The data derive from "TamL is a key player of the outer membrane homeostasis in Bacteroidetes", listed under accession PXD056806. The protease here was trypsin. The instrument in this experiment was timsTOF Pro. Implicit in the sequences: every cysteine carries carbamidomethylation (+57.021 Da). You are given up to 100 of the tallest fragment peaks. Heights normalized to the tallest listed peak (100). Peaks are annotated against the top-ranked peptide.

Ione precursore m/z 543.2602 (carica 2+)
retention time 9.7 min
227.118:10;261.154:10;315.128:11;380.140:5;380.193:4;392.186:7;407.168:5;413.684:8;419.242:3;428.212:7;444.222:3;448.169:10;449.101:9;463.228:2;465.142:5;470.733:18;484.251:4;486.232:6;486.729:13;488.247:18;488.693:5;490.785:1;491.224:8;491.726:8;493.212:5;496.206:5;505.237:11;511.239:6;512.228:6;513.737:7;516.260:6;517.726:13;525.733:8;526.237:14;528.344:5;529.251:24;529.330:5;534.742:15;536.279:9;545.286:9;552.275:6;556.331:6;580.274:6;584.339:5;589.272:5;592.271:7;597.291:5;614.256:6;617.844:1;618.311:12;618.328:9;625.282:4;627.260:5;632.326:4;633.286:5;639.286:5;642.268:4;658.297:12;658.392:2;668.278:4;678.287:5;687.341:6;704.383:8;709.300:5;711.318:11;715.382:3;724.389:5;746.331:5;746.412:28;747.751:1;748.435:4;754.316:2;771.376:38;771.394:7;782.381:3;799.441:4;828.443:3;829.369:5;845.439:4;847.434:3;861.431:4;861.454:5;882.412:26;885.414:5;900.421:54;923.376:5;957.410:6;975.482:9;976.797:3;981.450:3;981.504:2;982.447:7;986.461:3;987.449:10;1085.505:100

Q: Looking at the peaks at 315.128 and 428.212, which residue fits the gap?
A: The difference is 113.084, which corresponds to leucine or isoleucine (L/I), residue mass 113.084.

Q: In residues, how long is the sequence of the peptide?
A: Residues: 9.

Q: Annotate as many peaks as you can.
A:
* 261.154 = y2 +NK
* 529.251 = y4 +HM
* 658.297 = y5 +E
* 771.376 = y6 +L
* 900.421 = y7 +E
* 486.232 = y8^2 +A
* 315.128 = b3 +NAE
* 428.212 = b4 +L
* 511.239 = y4-H2O
* 512.228 = y4-NH3
* 882.412 = y7-H2O
* 534.742 = p-NH3^2
* 1085.505 = p
* 380.193 = int(LEH)

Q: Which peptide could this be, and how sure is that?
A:
- NAELEHMNK (confidence 0.90)

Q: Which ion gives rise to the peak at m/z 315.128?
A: m/z 315.128, ion b3, the first 3 residues (NAE), charge 1+.

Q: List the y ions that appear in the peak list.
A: y2, y4, y5, y6, y7 and y8.

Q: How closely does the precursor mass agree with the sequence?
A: Error in ppm: +8.0 (calculated m/z 543.2558).

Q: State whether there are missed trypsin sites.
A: Missed cleavages: none.